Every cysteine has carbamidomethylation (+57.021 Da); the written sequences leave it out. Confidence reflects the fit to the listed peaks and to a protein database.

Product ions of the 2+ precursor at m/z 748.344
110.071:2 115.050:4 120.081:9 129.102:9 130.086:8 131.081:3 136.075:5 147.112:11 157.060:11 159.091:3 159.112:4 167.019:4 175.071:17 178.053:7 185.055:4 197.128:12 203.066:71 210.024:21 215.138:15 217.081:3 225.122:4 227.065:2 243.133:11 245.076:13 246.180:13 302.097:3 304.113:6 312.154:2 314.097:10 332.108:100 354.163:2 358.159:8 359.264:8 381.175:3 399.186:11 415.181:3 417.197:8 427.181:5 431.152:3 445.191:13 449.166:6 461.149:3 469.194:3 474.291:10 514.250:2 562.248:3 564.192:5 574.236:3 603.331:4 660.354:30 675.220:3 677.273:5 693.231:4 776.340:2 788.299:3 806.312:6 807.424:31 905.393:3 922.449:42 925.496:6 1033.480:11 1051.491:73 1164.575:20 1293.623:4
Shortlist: {"SDEIEDFGEDIVK": "99%"}
Modified residues: none; Formula: C64H98N14O27; Theoretical neutral mass: 1494.6726 Da; Explained intensity: 80%; Backbone bonds with an ion: 11 of 12; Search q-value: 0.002; Neutral mass: 1494.673 Da; Termini: one end was not made by the enzyme; Stretches of unproven order: S1-D2
Fragment annotation: 120.08 -> imm(F) | 129.10 -> y(1)-H2O | 130.09 -> y(1)-NH3 | 147.11 -> y(1) | 175.07 -> a(2) | 185.06 -> b(2)-H2O | 203.07 -> b(2) | 215.14 -> EI-CO internal | 217.08 -> DE-CO internal | 225.12 -> EI-H2O internal | 227.07 -> DE-H2O internal | 243.13 -> EI internal | 245.08 -> DE internal | 246.18 -> y(2) | 302.10 -> GED internal | 304.11 -> a(3) | 314.10 -> b(3)-H2O | 332.11 -> b(3) | 358.16 -> DEI internal | 359.26 -> y(3) | 415.18 -> GEDI internal | 417.20 -> a(4) | 427.18 -> b(4)-H2O | 445.19 -> b(4) | 449.17 -> EDFG internal | 474.29 -> y(4) | 574.24 -> b(5) | 603.33 -> y(5) | 660.35 -> y(6) | 807.42 -> y(7) | 922.45 -> y(8) | 1033.48 -> y(9)-H2O | 1051.49 -> y(9) | 1164.58 -> y(10) | 1293.62 -> y(11)

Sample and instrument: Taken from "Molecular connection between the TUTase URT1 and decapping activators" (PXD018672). The sample material stems from Arabidopsis thaliana. Digestion of the proteins employed trypsin.